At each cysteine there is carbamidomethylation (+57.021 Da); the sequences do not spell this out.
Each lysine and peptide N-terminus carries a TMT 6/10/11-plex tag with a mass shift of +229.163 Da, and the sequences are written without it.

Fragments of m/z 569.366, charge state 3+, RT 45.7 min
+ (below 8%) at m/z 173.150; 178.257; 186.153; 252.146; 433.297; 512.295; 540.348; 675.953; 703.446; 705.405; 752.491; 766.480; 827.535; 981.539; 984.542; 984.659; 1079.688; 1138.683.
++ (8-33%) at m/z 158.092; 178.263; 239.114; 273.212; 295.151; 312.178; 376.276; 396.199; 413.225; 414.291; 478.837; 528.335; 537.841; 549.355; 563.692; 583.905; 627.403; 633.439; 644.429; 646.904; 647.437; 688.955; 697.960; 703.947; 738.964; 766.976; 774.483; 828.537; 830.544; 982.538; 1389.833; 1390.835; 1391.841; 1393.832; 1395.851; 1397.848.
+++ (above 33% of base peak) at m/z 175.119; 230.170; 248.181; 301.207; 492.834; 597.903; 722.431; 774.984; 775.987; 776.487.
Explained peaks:
mz,ion
230.170,cleaved tag
175.119,y1
492.834,b5++
722.431,y6
597.903,b7++
301.207,b1
528.335,b3
647.437,b8++
273.212,a1
414.291,b2
627.403,b4
697.960,b9++
158.092,y1-NH3
688.955,b9-H2O++
563.692,p-NH3+++
312.178,y2
646.904,y9++
413.225,y3
295.151,y2-NH3
703.947,y10++ isotope
396.199,y3-NH3
239.114,internal-TH
540.348,y7++
984.659,b5
512.295,y4
703.446,y10++
705.405,y6-NH3
1079.688,y7
Top candidate: ALNVKPLVTHR (confidence 99%)
PTMs: only the fixed ones
Elemental formula: C72[13C]8H138N20[15N]2O18
Calculated monoisotopic mass: 1705.0769 Da
Backbone bonds with an ion: 9 of 10
Measured neutral mass: 1705.076 Da
Residues whose order the peaks leave open: P6-L7

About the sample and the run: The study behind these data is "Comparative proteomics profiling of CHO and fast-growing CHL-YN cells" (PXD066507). Sample source (organism): Cricetulus griseus. Sample details: tmt channels: CHO-K1-IgG cells, CHL-YN-IgG cells, lung tissue (triplicates); fraction: 23. Proteins were subjected to digestion with trypsin. The measurements used Orbitrap Fusion Lumos as the mass spectrometer and HCD for fragmentation.